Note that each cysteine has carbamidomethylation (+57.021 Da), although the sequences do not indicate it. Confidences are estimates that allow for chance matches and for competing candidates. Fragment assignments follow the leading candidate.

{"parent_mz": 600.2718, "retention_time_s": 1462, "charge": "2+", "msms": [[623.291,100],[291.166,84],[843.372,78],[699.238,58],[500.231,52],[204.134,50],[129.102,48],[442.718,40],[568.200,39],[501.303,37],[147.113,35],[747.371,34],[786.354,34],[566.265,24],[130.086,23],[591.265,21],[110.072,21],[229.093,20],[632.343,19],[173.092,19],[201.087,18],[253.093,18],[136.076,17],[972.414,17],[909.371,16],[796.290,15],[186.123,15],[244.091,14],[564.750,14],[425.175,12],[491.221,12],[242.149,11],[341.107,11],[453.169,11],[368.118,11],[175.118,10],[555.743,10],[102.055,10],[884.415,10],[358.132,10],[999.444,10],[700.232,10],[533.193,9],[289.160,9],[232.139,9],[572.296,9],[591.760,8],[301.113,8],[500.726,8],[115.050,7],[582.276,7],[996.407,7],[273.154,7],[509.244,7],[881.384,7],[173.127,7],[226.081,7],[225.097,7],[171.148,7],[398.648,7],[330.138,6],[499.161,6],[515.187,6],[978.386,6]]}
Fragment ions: y1 +K at 147.113; y2 +G at 204.134; y3 +S at 291.166; y5 +PI at 501.303; y6 +M at 632.343; y7 +D at 747.371; y8 2+ +H at 442.718; y9 +D at 999.444; y9 2+ at 500.231; y10 2+ +E at 564.750; b2 +AE at 201.087; b4 +DH at 453.169; b5 +D at 568.200; b6 +M at 699.238; b7 +P at 796.290; b7 2+ at 398.648; b8 +I at 909.371; b9 +S at 996.407; y1-H2O at 129.102; y1-NH3 at 130.086; y2-H2O at 186.123; y3-H2O at 273.154; y5-H2O 2+ at 242.149; y9-H2O 2+ at 491.221; y10-H2O 2+ at 555.743; a2 at 173.092; a4 at 425.175; a8 at 881.384; precursor-H2O 2+ at 591.265; precursor-NH3 2+ at 591.760; DH-CO internal at 225.097; DH internal at 253.093; DHD internal at 368.118; DHDM internal at 499.161; imm E at 102.055; imm H at 110.072
Candidate: AEDHDMPISGK 0.99
Modifications: none; Elemental formula: C49H78N14O19S; Matched intensity: 64%; Cleavages seen: 10 of 10; Precursor neutral mass: 1198.529 Da; Order taken from the database: none

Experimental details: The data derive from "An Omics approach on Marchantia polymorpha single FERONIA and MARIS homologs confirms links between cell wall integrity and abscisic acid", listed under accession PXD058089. The specimen is from Marchantia polymorpha. Conditions of this sample: run type: fraction series; material: thallus with rhizoids; pooled conditions: Tak-1, Tak-2, Mpfer-1, Mpmri-1; extract: strong cation exchange fractionation; fraction: SCX fraction 6. Digested with trypsin. Spectra were acquired by HCD fragmentation; the instrument was Q Exactive Plus.